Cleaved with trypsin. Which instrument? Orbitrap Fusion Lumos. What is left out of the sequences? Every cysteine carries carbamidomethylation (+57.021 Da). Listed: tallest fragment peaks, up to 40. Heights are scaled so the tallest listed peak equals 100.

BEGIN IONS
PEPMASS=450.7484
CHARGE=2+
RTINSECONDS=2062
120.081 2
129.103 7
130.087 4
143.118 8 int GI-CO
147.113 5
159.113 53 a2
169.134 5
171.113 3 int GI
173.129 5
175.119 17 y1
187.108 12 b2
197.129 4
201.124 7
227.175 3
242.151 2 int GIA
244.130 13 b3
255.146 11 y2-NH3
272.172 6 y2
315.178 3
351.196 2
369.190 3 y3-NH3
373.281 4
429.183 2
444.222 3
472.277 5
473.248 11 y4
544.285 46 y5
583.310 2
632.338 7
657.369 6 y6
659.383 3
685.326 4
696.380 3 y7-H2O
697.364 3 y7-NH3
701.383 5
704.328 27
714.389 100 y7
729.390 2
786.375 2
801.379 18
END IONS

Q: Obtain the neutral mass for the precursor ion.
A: With 1.00728 as the proton mass, (m/z − 1.00728) × 2 = 899.482 Da.

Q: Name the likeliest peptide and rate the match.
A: SVGIASNPR - 0.99